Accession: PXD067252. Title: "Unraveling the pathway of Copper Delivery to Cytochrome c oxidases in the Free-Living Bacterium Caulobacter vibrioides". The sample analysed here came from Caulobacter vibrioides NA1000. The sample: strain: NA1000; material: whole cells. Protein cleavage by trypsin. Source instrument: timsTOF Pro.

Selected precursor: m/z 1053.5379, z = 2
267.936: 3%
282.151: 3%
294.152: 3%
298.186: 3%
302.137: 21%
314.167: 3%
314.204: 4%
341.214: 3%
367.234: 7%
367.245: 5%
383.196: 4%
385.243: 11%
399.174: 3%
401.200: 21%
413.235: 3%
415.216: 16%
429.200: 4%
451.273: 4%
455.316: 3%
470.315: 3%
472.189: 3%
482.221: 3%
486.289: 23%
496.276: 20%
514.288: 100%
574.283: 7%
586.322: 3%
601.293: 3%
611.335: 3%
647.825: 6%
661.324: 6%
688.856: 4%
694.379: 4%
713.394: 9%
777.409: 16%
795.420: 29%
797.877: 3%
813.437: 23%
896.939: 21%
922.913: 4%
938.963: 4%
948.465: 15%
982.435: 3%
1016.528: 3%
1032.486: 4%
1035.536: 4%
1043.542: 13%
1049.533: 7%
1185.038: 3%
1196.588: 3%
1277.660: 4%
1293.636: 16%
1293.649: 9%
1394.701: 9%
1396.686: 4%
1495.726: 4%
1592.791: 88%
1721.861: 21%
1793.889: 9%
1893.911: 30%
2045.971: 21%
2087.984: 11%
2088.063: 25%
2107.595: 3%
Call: IVTAEPTTPFTSSLSAEAGAR, probability 0.99
Modified residues: none; Chemical formula: C91H148N24O33; Mass error: -1.3 ppm; Intensity explained: 66%; Bonds covered: 12 of 20; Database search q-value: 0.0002; Protein match: Vitamin B12 receptor (CCNA_01826, A0A0H3C7I0); Precursor neutral mass: 2105.061 Da; Specificity: one end was not made by the enzyme; Order taken from the database: I1-V2, S12-L14, A16-R21
Annotated peaks: 574.283 is y6 | 661.324 is y7 | 948.465 is y10 | 1049.533 is y11 | 1196.588 is y12 | 1293.649 is y13 | 1394.701 is y14 | 1495.726 is y15 | 1592.791 is y16 | 1721.861 is y17 | 896.939 is y18++ | 1893.911 is y19 | 314.204 is b3 | 385.243 is b4 | 514.288 is b5 | 611.335 is b6 | 813.437 is b8 | 1032.486 is y11-NH3 | 688.856 is y14-H2O++ | 938.963 is y19-NH3++ | 367.234 is b4-H2O | 496.276 is b5-H2O | 694.379 is b7-H2O | 795.420 is b8-H2O | 486.289 is a5 | 401.200 is int(VTAE) | 429.200 is int(EPTT)